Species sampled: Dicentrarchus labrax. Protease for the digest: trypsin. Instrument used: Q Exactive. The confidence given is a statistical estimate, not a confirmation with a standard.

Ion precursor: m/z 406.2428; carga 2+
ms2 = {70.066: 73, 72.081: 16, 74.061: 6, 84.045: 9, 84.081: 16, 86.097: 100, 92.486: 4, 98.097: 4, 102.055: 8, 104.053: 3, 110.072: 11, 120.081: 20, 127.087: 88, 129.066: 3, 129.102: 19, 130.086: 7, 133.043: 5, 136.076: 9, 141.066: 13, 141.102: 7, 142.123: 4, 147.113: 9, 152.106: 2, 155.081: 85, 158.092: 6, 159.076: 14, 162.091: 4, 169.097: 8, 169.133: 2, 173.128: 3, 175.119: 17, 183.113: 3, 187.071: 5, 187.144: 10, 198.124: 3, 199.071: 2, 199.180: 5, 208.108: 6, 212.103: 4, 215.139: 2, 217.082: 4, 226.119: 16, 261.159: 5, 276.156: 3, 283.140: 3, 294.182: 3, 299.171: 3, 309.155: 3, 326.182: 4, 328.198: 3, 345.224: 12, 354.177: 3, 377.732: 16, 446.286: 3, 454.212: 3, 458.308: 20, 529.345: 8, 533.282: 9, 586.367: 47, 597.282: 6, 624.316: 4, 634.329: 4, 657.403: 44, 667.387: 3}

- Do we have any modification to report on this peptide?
  Negative.

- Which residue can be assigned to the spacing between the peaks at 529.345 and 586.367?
  A difference of 57.022 is observed; it matches glycine (G), residue mass 57.021.

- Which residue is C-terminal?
  Residue: arginine (R).

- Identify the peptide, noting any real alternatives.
  1. GPAGALGIR (0.99)

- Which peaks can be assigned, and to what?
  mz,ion
175.119,y1
345.224,y3
458.308,y4
529.345,y5
586.367,y6
657.403,y7
377.732,y8++
155.081,b2
226.119,b3
283.140,b4
354.177,b5
158.092,y1-NH3
328.198,y3-NH3
208.108,b3-H2O
127.087,a2
198.124,a3
326.182,a5
129.066,int AG
141.102,int PA-CO
169.097,int PA
299.171,int GALG
70.066,P immonium
86.097,L/I immonium

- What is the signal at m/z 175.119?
  Ion: y1. m/z: 175.119. Corresponds to the last residue (R), charge 1+.